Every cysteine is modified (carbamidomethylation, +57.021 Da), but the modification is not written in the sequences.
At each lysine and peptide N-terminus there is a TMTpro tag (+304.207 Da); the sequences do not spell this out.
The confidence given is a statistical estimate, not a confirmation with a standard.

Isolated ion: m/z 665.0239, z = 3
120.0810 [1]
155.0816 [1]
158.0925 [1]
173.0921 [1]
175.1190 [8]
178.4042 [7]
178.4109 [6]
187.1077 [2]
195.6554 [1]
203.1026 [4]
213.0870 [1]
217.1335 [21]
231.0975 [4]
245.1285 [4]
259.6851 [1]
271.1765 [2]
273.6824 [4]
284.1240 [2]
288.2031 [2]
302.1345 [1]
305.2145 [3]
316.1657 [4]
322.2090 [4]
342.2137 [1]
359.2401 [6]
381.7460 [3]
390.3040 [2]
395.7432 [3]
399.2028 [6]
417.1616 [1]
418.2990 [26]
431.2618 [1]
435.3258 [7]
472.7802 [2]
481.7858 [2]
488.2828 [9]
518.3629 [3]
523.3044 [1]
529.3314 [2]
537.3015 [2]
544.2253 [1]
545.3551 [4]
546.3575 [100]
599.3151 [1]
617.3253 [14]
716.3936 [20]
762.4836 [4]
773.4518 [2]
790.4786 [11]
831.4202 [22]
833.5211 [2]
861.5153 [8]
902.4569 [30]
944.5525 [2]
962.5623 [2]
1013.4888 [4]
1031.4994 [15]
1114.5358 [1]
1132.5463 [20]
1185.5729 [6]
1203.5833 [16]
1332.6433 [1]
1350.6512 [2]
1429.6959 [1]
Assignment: LQPFATEADVEEALR - confident, 99%
Formula: C82[13C]7H142N20[15N]2O29
Precursor error: +0.5 ppm
Intensity explained: 87%
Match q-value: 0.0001
Taxon: Homo sapiens
Precursor neutral mass: 1992.050 Da
Annotated peaks: 175.1190: y1, 288.2031: y2, 359.2401: y3, 488.2828: y4, 617.3253: y5, 716.3936: y6, 831.4202: y7, 902.4569: y8, 1031.4994: y9, 1132.5463: y10, 1203.5833: y11, 1350.6512: y12, 418.2990: b1, 546.3575: b2, 790.4786: b4, 861.5153: b5, 962.5623: b6, 158.0925: y1-NH3, 271.1765: y2-NH3, 342.2137: y3-NH3, 599.3151: y5-H2O, 1013.4888: y9-H2O, 1114.5358: y10-H2O, 1185.5729: y11-H2O, 1332.6433: y12-H2O, 1429.6959: y13-H2O, 529.3314: b2-NH3, 773.4518: b4-NH3, 944.5525: b6-H2O, 390.3040: a1, 518.3629: a2, 762.4836: a4, 833.5211: a5, 155.0816: internal AT-H2O, 173.0921: internal AT, 203.1026: internal TE-CO, 213.0870: internal TE-H2O, 217.1335: internal PF-CO, 231.0975: internal TE, 245.1285: internal PF, 284.1240: internal ATE-H2O, 302.1345: internal ATE, 316.1657: internal PFA, 417.1616: internal TEAD, 120.0810: imm F, 305.2145: intact tag

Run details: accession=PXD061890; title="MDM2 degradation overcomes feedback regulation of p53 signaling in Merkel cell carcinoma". Origin (species): Homo sapiens. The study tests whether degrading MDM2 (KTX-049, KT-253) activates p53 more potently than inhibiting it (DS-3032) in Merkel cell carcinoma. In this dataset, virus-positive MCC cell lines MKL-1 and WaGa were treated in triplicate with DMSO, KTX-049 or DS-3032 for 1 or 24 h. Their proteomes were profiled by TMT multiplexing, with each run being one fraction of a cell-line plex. Cleaved with trypsin. The measurements used Orbitrap Fusion Lumos as the mass spectrometer and HCD for fragmentation.